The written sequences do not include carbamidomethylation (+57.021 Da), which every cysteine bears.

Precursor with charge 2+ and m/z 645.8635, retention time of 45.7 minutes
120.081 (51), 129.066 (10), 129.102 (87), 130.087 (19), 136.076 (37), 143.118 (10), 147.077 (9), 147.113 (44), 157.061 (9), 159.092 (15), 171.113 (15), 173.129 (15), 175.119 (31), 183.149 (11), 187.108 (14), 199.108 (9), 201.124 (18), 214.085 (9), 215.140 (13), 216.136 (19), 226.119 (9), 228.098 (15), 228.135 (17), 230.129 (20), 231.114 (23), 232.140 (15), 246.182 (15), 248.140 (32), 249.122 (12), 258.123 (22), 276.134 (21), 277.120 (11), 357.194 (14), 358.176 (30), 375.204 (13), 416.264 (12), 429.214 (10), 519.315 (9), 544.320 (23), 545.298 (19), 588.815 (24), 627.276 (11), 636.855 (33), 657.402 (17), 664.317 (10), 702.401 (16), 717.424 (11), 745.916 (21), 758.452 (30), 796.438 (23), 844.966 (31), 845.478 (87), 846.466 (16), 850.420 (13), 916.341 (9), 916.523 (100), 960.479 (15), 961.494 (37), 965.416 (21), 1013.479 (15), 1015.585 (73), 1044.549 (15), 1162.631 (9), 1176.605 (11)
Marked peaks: 175.119: y1, 232.140: y2, 416.264: y4, 544.320: y5, 657.402: y6, 758.452: y7, 845.478: y8, 916.523: y9, 1015.585: y10, 276.134: b2, 375.204: b3, 258.123: b2-H2O, 357.194: b3-H2O, 358.176: b3-NH3, 429.214: b4-NH3, 248.140: a2, 636.855: precursor-H2O++, 143.118: int VA-CO, 171.113: int VA, 215.140: int TI, 120.081: imm. F
Candidate sequences: {"QFVASTIQAIGR": "confident"}
Modified residues: none; Monoisotopic mass: 1289.7092 Da; Precursor mass error: +2.5 ppm; Bonds covered: 9 of 11; Neutral mass: 1289.712 Da; Order taken from the database: Q1-F2, A9-I10

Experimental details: Digestion was done with trypsin. The experiment used Orbitrap Fusion Lumos as its mass spectrometer.